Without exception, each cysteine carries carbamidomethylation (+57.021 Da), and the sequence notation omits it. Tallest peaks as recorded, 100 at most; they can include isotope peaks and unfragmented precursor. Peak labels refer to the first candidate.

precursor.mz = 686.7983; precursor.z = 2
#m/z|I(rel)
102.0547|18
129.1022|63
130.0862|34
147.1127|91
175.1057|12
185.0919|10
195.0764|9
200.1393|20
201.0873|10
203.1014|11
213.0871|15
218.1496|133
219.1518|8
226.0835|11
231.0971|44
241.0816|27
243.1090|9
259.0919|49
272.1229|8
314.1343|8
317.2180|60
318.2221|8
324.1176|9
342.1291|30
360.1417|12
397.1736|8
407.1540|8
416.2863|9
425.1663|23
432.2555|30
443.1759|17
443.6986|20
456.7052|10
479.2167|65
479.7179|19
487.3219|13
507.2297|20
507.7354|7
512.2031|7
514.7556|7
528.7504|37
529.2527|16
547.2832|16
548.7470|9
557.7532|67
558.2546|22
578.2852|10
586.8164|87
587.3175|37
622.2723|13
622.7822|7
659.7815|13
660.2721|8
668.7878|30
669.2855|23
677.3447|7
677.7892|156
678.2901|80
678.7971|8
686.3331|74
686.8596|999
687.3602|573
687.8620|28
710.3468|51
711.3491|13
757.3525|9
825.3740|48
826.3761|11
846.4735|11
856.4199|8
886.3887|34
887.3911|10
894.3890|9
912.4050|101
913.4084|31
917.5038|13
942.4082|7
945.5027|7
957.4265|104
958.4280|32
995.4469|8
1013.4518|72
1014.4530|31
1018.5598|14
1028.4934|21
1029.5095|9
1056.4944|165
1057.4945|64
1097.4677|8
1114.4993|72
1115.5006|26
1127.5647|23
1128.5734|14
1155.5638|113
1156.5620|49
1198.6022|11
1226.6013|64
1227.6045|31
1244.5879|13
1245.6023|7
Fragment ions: y1 (147.1127), y3 (432.2555), y4 (547.2832), y5 (710.3468), y6 (825.3740), y7 (912.4050), y7^2 (456.7052), y8 (1013.4518), y8^2 (507.2297), y9 (1114.4993), y9^2 (557.7532), y10^2 (622.2723), b2 (259.0919), b3 (360.1417), y1-18 (129.1022), y1-17 (130.0862), y7-18 (894.3890), y8-18 (995.4469), y9-17 (1097.4677), y9-18^2 (548.7470), b2-18 (241.0816), b3-18 (342.1291), b4-18 (443.1759), a1 (102.0547), a2 (231.0971), p-18^2 (677.7892), internal TT-28 (175.1057), internal TT-18 (185.0919), internal TT (203.1014), y8^2 M+1 (507.7354), y9^2 M+1 (558.2546), p-18^2 M+1 (678.2901), p-18^2 M+2 (678.7971), y5 M+1 (711.3491), y6 M+1 (826.3761), y7 M+1 (913.4084), y8 M+1 (1014.4530), y9 M+1 (1115.5006)
Proposed peptides:
1. EETTSDYDREK - 0.99
Mass error: +2.2 ppm | Matched intensity: 29% | Cleavages seen: 9 of 10 | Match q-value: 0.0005 | Precursor neutral mass: 1371.582 Da

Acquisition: Digested with trypsin. Data were collected with HCD fragmentation on Orbitrap Exploris 480.